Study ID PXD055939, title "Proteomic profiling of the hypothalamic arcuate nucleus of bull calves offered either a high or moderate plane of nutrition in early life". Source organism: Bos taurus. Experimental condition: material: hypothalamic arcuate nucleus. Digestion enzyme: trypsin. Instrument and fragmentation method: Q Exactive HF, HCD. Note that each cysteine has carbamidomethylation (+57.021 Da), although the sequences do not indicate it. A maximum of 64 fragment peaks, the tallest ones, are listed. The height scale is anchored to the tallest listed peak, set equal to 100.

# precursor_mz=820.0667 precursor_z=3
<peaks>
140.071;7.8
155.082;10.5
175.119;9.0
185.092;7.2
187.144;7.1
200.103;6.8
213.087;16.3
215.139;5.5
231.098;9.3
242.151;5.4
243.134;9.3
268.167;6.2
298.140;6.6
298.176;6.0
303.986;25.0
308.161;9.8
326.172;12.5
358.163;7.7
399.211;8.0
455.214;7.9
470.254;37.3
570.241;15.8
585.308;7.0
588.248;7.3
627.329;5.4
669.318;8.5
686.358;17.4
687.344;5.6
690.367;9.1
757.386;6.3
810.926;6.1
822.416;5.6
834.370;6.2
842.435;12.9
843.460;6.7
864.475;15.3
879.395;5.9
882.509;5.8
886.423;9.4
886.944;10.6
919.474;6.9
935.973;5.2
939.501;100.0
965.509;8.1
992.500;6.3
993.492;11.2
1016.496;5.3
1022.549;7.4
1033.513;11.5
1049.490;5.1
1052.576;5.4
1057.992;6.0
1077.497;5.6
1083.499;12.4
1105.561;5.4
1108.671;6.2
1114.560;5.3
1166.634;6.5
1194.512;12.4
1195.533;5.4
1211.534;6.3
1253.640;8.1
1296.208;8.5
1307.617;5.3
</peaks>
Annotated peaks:
y1 +R	175.119
y3 +HS	399.211
y5 +SV	585.308
y6 +T	686.358
y8 +GV	842.435
y9 +P	939.501
y9++	470.254
y10 +L	1052.576
y11 +N	1166.634
y12 +S	1253.640
y12++	627.329
y14++ +M(+15.99)L	757.386
y16++ +EE	886.423
y17++ +V	935.973
y18++ +D	993.492
y19++ +E	1057.992
y20++ +I	1114.560
b2 +ET	231.098
b5 +IED	588.248
y19-NH3++	1049.490
y20-H2O++	1105.561
b2-H2O	213.087
b3-H2O	326.172
b4-H2O	455.214
b5-H2O	570.241
b6-H2O	669.318
int(PG)	155.082
int(TI-CO)	187.144
int(TI)	215.139
int(IE)	243.134
int(LPG)	268.167
int(IED)	358.163
Rank 1: ETIEDVEEM(+15.99)LSNLPGVTSVHSR
Match confidence: 99%
PTMs: oxidation on M9 | Molecular formula: C102H168N28O40S | Calculated monoisotopic mass: 2457.1693 Da | Matched intensity: 60% | Bonds covered: 15 of 21 | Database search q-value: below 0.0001 | Protein match: 26S proteasome non-ATPase regulatory subunit 13 (PSMD13, Q5E964) | Position in protein: 133-154 | Taxon: Bos taurus | Stretches of unproven order: E1-T2, M9-L10, G15-V16, S18-V19, H20-S21